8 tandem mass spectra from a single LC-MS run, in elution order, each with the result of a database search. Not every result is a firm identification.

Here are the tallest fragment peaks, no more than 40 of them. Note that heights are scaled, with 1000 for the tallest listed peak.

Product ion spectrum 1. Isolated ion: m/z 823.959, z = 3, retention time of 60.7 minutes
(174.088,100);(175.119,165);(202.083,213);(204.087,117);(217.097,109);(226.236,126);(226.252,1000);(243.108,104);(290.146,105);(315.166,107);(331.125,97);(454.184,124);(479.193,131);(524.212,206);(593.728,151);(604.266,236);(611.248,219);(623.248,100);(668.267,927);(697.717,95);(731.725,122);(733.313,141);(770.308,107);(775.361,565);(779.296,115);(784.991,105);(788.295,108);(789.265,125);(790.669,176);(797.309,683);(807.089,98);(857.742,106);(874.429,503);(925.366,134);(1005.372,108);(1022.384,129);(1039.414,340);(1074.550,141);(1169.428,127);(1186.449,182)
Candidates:
1. FS[Phospho]FDGSGNDNYM[Oxidation]NQEGSSM[Oxidation]DR 0.90
2. FSFDGS[Phospho]GNDNYM[Oxidation]NQEGSSM[Oxidation]DR 0.10
The fragments leave the site open.
Peak assignments for the leading candidate:
(174.088,100) ?;(175.119,165) y1;(202.083,213) int GSG;(204.087,117) ?;(217.097,109) b2-H3PO4;(226.236,126) ?;(226.252,1000) ?;(243.108,104) int NQ;(290.146,105) y2;(315.166,107) ?;(331.125,97) ?;(454.184,124) y8-H2O 2+;(479.193,131) b4-H3PO4;(524.212,206) y4;(593.728,151) y10 2+;(604.266,236) y6-CH4SO;(611.248,219) y5;(623.248,100) b6-H3PO4;(668.267,927) y6;(697.717,95) ?;(731.725,122) ?;(733.313,141) y7-CH4SO;(770.308,107) ?;(775.361,565) ?;(779.296,115) y7-H2O;(784.991,105) ?;(788.295,108) ?;(789.265,125) ?;(790.669,176) ?;(797.309,683) y7;(807.089,98) ?;(857.742,106) ?;(874.429,503) ?;(925.366,134) y8;(1005.372,108) ?;(1022.384,129) y9-NH3;(1039.414,340) y9;(1074.550,141) ?;(1169.428,127) y10-NH3;(1186.449,182) y10

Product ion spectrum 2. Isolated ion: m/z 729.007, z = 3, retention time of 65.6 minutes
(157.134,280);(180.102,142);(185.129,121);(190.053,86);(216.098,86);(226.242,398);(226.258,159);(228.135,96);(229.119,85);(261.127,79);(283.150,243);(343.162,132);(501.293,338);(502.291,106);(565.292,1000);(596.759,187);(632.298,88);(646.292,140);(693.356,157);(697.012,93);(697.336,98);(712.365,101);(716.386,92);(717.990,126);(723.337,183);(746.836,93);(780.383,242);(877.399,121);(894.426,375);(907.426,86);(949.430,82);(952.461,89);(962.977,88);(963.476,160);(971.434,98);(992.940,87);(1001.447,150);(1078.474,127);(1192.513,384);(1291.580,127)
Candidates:
1. LNNPWNLES[Phospho]RTTNRMMK 0.35
2. LNNPWNLESRT[Phospho]TNRMMK 0.20
3. another sequence or form 0.45
The fragments leave the site open.
Peak assignments for the leading candidate:
(157.134,280) ?;(180.102,142) ?;(185.129,121) ?;(190.053,86) ?;(216.098,86) ?;(226.242,398) ?;(226.258,159) ?;(228.135,96) b2;(229.119,85) ?;(261.127,79) y2-NH3;(283.150,243) y4 2+;(343.162,132) ?;(501.293,338) ?;(502.291,106) ?;(565.292,1000) y4;(596.759,187) ?;(632.298,88) ?;(646.292,140) ?;(693.356,157) ?;(697.012,93) ?;(697.336,98) ?;(712.365,101) ?;(716.386,92) ?;(717.990,126) ?;(723.337,183) precursor-NH3 3+;(746.836,93) ?;(780.383,242) y6;(877.399,121) ?;(894.426,375) ?;(907.426,86) ?;(949.430,82) ?;(952.461,89) ?;(962.977,88) ?;(963.476,160) b8-H2O;(971.434,98) ?;(992.940,87) ?;(1001.447,150) ?;(1078.474,127) ?;(1192.513,384) ?;(1291.580,127) ?

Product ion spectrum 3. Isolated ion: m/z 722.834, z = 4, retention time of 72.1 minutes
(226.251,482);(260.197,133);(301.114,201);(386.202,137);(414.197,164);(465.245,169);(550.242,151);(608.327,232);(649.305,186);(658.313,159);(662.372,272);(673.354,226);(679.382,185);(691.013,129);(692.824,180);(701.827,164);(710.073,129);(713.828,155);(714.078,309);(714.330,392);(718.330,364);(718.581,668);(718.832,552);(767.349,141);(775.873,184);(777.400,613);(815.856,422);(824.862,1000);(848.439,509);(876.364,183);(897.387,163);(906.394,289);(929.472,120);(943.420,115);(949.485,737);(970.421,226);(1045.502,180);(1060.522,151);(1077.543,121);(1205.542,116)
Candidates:
1. ERPRS[Phospho]PPTNSLSMDYQTADSESVLK 0.80
2. ERPRSPPTNS[Phospho]LSMDYQTADSESVLK 0.05
3. another sequence or form 0.15
The fragments leave the site open.
Peak assignments for the leading candidate:
(226.251,482) ?;(260.197,133) y2;(301.114,201) ?;(386.202,137) ?;(414.197,164) ?;(465.245,169) ?;(550.242,151) b14 3+;(608.327,232) b5-H3PO4;(649.305,186) b11-H2O 2+;(658.313,159) b11 2+;(662.372,272) y6;(673.354,226) ?;(679.382,185) ?;(691.013,129) ?;(692.824,180) b12-H2O 2+;(701.827,164) b12 2+;(710.073,129) ?;(713.828,155) ?;(714.078,309) ?;(714.330,392) ?;(718.330,364) precursor-H2O 4+;(718.581,668) precursor-NH3 4+;(718.832,552) precursor-NH3 4+ 13C;(767.349,141) b13 2+;(775.873,184) b14-H3PO4 2+;(777.400,613) y7;(815.856,422) b14-H2O 2+;(824.862,1000) b14 2+;(848.439,509) y8;(876.364,183) ?;(897.387,163) b15-H2O 2+;(906.394,289) b15 2+;(929.472,120) ?;(943.420,115) ?;(949.485,737) y9;(970.421,226) b16 2+;(1045.502,180) ?;(1060.522,151) y10-NH3;(1077.543,121) y10;(1205.542,116) ?

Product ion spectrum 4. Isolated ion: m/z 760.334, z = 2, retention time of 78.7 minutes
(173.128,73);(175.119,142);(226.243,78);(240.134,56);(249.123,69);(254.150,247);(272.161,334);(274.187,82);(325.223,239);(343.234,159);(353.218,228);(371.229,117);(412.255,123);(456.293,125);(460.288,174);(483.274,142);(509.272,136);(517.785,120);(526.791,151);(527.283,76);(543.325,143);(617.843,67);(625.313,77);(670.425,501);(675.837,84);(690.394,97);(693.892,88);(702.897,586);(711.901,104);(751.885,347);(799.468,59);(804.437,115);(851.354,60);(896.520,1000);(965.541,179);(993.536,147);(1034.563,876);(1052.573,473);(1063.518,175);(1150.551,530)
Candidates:
1. EFSS[Phospho]NANFSPLAR 0.50
2. EFS[Phospho]SNANFSPLAR 0.35
The fragments leave the site open.
Peak assignments for the leading candidate:
(173.128,73) ?;(175.119,142) y1;(226.243,78) ?;(240.134,56) ?;(249.123,69) a2;(254.150,247) ?;(272.161,334) ?;(274.187,82) ?;(325.223,239) ?;(343.234,159) ?;(353.218,228) ?;(371.229,117) ?;(412.255,123) ?;(456.293,125) y4;(460.288,174) ?;(483.274,142) ?;(509.272,136) ?;(517.785,120) ?;(526.791,151) ?;(527.283,76) ?;(543.325,143) y5;(617.843,67) ?;(625.313,77) ?;(670.425,501) ?;(675.837,84) ?;(690.394,97) y6;(693.892,88) ?;(702.897,586) ?;(711.901,104) ?;(751.885,347) ?;(799.468,59) ?;(804.437,115) y7;(851.354,60) ?;(896.520,1000) ?;(965.541,179) ?;(993.536,147) ?;(1034.563,876) ?;(1052.573,473) ?;(1063.518,175) ?;(1150.551,530) ?

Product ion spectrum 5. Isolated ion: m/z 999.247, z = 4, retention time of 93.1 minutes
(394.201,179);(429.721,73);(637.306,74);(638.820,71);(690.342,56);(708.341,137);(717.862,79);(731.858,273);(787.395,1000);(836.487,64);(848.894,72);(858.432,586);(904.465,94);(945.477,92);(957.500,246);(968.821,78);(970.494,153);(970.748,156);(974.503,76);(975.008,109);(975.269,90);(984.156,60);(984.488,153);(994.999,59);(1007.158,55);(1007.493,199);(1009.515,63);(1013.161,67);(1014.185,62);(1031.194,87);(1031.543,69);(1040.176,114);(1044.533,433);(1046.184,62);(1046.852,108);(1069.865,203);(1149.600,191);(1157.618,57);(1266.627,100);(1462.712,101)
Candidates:
1. VSANHQAPVKDEWPSIEKPLAPSTS[Phospho]SLSVAPAESEVR 0.30
2. VSANHQAPVKDEWPSIEKPLAPSTSS[Phospho]LSVAPAESEVR 0.25
3. VSANHQAPVKDEWPSIEKPLAPS[Phospho]TSSLSVAPAESEVR 0.20
4. VSANHQAPVKDEWPSIEKPLAPST[Phospho]SSLSVAPAESEVR 0.15
The fragments leave the site open.
Peak assignments for the leading candidate:
(394.201,179) y7 2+;(429.721,73) y8 2+;(637.306,74) b6;(638.820,71) b12 2+;(690.342,56) y6;(708.341,137) b7;(717.862,79) ?;(731.858,273) b13 2+;(787.395,1000) y7;(836.487,64) ?;(848.894,72) y16 2+;(858.432,586) y8;(904.465,94) b9;(945.477,92) ?;(957.500,246) y9;(968.821,78) ?;(970.494,153) ?;(970.748,156) ?;(974.503,76) ?;(975.008,109) ?;(975.269,90) ?;(984.156,60) b27 3+;(984.488,153) b27 3+ 13C;(994.999,59) precursor-NH3 4+;(1007.158,55) ?;(1007.493,199) ?;(1009.515,63) ?;(1013.161,67) b28 3+;(1014.185,62) ?;(1031.194,87) ?;(1031.543,69) ?;(1040.176,114) ?;(1044.533,433) y10;(1046.184,62) b29 3+;(1046.852,108) ?;(1069.865,203) b30 3+;(1149.600,191) b21 2+;(1157.618,57) y11;(1266.627,100) y24 2+;(1462.712,101) b13

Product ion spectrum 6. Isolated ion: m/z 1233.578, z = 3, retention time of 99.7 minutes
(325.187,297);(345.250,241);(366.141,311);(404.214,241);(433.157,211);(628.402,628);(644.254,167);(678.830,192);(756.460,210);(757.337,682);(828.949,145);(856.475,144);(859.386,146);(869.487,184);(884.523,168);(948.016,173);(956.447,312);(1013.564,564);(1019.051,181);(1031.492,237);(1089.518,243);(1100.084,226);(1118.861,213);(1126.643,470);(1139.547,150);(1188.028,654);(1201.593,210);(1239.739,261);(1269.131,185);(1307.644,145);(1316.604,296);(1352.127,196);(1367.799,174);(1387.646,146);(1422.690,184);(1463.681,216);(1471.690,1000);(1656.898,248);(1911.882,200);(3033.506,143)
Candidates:
1. [Acetyl]-SSESPNLPAAAGTVPDNHPPPPPVVTAAEAGSDDS[Phospho]PK 0.75
2. [Acetyl]-SSESPNLPAAAGTVPDNHPPPPPVVTAAEAGS[Phospho]DDSPK 0.15
3. another sequence or form 0.10
The fragments leave the site open.
Peak assignments for the leading candidate:
(325.187,297) int PNL;(345.250,241) ?;(366.141,311) ?;(404.214,241) ?;(433.157,211) b4;(628.402,628) ?;(644.254,167) b6;(678.830,192) ?;(756.460,210) ?;(757.337,682) b7;(828.949,145) ?;(856.475,144) ?;(859.386,146) y17 2+;(869.487,184) ?;(884.523,168) ?;(948.016,173) ?;(956.447,312) y19 2+;(1013.564,564) ?;(1019.051,181) ?;(1031.492,237) b21-NH3 2+;(1089.518,243) ?;(1100.084,226) ?;(1118.861,213) ?;(1126.643,470) ?;(1139.547,150) ?;(1188.028,654) y23 2+;(1201.593,210) ?;(1239.739,261) ?;(1269.131,185) ?;(1307.644,145) ?;(1316.604,296) y26 2+;(1352.127,196) y27 2+;(1367.799,174) ?;(1387.646,146) y28 2+;(1422.690,184) y30-H3PO4 2+;(1463.681,216) ?;(1471.690,1000) y30 2+;(1656.898,248) ?;(1911.882,200) y19;(3033.506,143) ?

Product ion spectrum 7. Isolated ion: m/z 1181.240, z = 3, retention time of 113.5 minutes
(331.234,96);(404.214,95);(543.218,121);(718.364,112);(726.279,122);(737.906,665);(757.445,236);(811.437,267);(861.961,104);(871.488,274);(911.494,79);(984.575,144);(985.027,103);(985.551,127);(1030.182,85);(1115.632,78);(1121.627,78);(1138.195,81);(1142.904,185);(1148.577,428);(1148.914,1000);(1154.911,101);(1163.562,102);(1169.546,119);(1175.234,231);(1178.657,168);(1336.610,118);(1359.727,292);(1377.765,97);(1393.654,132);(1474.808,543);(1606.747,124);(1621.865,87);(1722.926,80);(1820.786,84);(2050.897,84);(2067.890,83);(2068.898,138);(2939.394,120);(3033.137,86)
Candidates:
1. [Acetyl]-ANNNSNS[Phospho]PTGPHFLFVTFPAQGHINPSLELAK 0.85
2. another sequence or form 0.15
Peak assignments:
(331.234,96) y3;(404.214,95) ?;(543.218,121) b5;(718.364,112) ?;(726.279,122) b7-H3PO4;(737.906,665) y14 2+;(757.445,236) y7;(811.437,267) y15 2+;(861.961,104) y16 2+;(871.488,274) y8;(911.494,79) y17 2+;(984.575,144) y9;(985.027,103) y18 2+;(985.551,127) ?;(1030.182,85) ?;(1115.632,78) ?;(1121.627,78) y10;(1138.195,81) ?;(1142.904,185) ?;(1148.577,428) precursor-H3PO4 3+;(1148.914,1000) precursor-H3PO4 3+ 13C;(1154.911,101) ?;(1163.562,102) ?;(1169.546,119) ?;(1175.234,231) precursor-H2O 3+;(1178.657,168) y11;(1336.610,118) ?;(1359.727,292) y25 2+;(1377.765,97) y13;(1393.654,132) ?;(1474.808,543) y14;(1606.747,124) ?;(1621.865,87) y15;(1722.926,80) y16;(1820.786,84) ?;(2050.897,84) b18-NH3;(2067.890,83) b18;(2068.898,138) b18 13C;(2939.394,120) ?;(3033.137,86) ?

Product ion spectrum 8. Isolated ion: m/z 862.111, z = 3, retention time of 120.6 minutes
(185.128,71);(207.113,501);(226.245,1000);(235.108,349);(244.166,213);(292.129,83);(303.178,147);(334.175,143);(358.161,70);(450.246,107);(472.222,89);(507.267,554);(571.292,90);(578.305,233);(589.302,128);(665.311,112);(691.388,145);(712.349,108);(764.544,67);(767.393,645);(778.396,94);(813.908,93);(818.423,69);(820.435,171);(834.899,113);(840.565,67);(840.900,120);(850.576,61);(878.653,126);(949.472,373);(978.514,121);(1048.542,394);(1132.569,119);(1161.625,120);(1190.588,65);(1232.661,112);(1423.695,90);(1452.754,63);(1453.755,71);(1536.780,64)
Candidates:
1. GM[Oxidation]TALVTGGASGIGYAIVEELAGFGAR 0.90
Peak assignments:
(185.128,71) int AL;(207.113,501) int YA-CO;(226.245,1000) ?;(235.108,349) int YA;(244.166,213) ?;(292.129,83) int GYA;(303.178,147) y3;(334.175,143) int IGY;(358.161,70) int VEE;(450.246,107) y4;(472.222,89) b5-H2O;(507.267,554) y5;(571.292,90) b6-H2O;(578.305,233) y6;(589.302,128) b6;(665.311,112) ?;(691.388,145) y7;(712.349,108) ?;(764.544,67) ?;(767.393,645) ?;(778.396,94) ?;(813.908,93) ?;(818.423,69) ?;(820.435,171) y8;(834.899,113) ?;(840.565,67) ?;(840.900,120) ?;(850.576,61) ?;(878.653,126) ?;(949.472,373) y9;(978.514,121) ?;(1048.542,394) y10;(1132.569,119) b13;(1161.625,120) y11;(1190.588,65) ?;(1232.661,112) y12;(1423.695,90) b16;(1452.754,63) y14;(1453.755,71) y14 13C;(1536.780,64) b17

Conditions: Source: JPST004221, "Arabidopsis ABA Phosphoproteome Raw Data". The sample analysed here came from Arabidopsis thaliana. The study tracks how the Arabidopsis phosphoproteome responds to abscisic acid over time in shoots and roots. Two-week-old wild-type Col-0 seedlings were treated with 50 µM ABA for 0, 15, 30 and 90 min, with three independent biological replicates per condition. The sample: strain: Col-0; genotype: wild type; material: shoot; treatment: abscisic acid (ABA); dose: 50 µM; time: 90 min; extract: phosphopeptide enrichment (HAMMOC). Enzyme used for proteolysis: trypsin. The measurements used Q Exactive as the mass spectrometer and HCD for fragmentation.